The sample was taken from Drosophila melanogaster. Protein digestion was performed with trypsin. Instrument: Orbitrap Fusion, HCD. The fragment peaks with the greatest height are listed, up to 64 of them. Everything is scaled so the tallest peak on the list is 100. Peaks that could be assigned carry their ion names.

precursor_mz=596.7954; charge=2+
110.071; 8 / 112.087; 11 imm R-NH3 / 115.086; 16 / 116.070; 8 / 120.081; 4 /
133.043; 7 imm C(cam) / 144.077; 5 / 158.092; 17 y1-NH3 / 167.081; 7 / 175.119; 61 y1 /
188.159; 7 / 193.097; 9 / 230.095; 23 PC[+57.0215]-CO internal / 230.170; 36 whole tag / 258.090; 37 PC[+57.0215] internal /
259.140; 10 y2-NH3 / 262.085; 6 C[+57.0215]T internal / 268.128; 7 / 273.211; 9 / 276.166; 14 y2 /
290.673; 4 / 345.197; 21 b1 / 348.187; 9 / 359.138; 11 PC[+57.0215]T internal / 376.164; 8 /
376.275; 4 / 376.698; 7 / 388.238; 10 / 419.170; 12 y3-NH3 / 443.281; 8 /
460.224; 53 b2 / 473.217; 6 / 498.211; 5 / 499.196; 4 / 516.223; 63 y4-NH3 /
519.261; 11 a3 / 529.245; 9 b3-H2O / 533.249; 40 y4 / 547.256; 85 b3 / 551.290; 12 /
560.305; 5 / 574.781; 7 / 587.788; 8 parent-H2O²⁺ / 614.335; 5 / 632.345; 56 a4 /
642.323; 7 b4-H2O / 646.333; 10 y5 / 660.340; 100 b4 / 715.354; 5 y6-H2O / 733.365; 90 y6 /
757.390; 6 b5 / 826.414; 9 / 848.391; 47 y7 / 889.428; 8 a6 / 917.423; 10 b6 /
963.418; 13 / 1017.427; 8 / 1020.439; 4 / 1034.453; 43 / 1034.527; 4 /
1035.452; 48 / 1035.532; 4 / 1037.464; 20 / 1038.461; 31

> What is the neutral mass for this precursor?
1191.576 Da, from (m/z − 1.00728) × 2.

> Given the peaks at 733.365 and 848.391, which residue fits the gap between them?
The gap is 115.026, which matches aspartate (D), residue mass 115.027.

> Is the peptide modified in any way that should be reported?
Yes, the peptide is modified: a TMT 6/10/11-plex tag on the N-terminus and carbamidomethylation on C6.

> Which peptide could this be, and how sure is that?
[+229.1629]-DDSLPC[+57.0215]TR (secure, 99%)

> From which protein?
Eukaryotic translation initiation factor 2 subunit 3 (eIF2gamma, Q24208), residues 109 to 116.

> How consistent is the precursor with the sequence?
With a calculated m/z of 596.7951, the error comes to +0.5 ppm.